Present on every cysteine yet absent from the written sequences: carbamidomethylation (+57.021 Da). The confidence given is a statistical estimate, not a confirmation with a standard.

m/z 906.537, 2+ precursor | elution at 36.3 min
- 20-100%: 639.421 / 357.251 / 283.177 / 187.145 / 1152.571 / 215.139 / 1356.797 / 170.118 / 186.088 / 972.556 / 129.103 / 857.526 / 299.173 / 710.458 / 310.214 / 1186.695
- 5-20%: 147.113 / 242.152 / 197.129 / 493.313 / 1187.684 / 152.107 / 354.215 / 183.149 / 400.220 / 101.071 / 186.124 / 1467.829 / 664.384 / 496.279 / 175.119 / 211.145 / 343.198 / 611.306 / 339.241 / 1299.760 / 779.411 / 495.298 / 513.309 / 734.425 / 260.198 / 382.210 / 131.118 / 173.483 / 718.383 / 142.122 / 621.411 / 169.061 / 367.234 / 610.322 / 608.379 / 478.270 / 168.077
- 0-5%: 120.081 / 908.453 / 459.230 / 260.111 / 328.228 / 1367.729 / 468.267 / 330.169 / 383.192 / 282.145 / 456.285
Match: LTIQGLK[+86.0368]DFAPGKPLK (fairly high, 90%)
Calculated monoisotopic mass: 1811.0557 Da
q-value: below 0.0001
From protein: Aconitate hydratase, mitochondrial (Aco2, Q99KI0)
Position in protein: 724-739
Protein's organism: Mus musculus
Marked peaks:
| m/z | ion |
|---|---|
| 147.113 | y1 |
| 260.198 | y2 |
| 357.251 | y3 |
| 639.421 | y6 |
| 710.458 | y7 |
| 857.526 | y8 |
| 972.556 | y9 |
| 1186.695 | y10 |
| 1299.760 | y11 |
| 1356.797 | y12 |
| 215.139 | b2 |
| 328.228 | b3 |
| 456.285 | b4 |
| 513.309 | b5 |
| 129.103 | y1-H2O |
| 339.241 | y3-H2O |
| 1467.829 | y13-NH3 |
| 734.425 | y13-NH3^2+ |
| 197.129 | b2-H2O |
| 310.214 | b3-H2O |
| 495.298 | b5-H2O |
| 496.279 | b5-NH3 |
| 608.379 | b6-H2O |
| 187.145 | a2 |
| 183.149 | PL-CO internal |
| 186.088 | QG internal |
| 186.124 | GK internal |
| 211.145 | PL internal |
| 242.152 | IQ internal |
| 283.177 | PGK internal |
| 299.173 | IQG internal |
| 330.169 | K[+86.0368]D internal |
| 343.198 | TIQ internal |
| 354.215 | APGK internal |
| 400.220 | TIQG internal |
| 493.313 | PGKPL internal |
| 101.071 | Q immonium |
| 120.081 | F immonium |

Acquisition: This sample is of Mus musculus origin. The proteins had been digested by trypsin. Spectra from Q Exactive Plus, fragmentation method HCD.